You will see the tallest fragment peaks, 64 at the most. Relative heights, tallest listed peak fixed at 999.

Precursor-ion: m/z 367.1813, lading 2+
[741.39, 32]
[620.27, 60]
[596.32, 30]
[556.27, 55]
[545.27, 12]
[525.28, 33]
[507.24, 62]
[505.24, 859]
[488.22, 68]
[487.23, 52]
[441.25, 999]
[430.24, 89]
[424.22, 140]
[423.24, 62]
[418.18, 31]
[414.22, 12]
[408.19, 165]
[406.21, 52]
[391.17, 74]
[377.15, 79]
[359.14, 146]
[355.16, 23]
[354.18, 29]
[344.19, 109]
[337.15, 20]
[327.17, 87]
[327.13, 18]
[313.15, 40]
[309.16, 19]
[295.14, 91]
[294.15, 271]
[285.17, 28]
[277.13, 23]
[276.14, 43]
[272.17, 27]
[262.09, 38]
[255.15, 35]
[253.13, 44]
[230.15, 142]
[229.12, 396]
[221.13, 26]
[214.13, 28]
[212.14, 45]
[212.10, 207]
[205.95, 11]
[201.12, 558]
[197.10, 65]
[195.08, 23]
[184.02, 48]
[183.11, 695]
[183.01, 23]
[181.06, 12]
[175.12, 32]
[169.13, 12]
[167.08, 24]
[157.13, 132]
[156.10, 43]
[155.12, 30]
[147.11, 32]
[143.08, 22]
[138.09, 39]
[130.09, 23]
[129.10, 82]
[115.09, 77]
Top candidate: IDPNM[+15.9949]K (99%)
Formula: C30H52N8O11S | Precursor mass error: +0.6 ppm | Bond coverage: 5 of 5 | Observed mass: 732.348 Da | Residues the ladder does not order: none
Fragment ions: {"y4-CH4SO": 441.25, "y4": 505.24, "a2": 201.12, "b2": 229.12, "y2": 294.15, "y3": 408.19, "internal PNM[+15.9949]": 359.14, "y2-CH4SO": 230.15, "y3-CH4SO": 344.19, "y1-H2O": 129.10, "y3-NH3": 391.17, "y4-NH3": 488.22, "y5": 620.27, "y5-CH4SO": 556.27, "y4-H2O": 487.23, "y4^2": 253.13, "y2-H2O": 276.14, "y1": 147.11, "y4-CH4SO^2": 221.13, "y1-NH3": 130.09, "internal DPN": 327.13}

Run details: Species of origin: Homo sapiens. The digest was prepared with trypsin. Fragmentation used: HCD.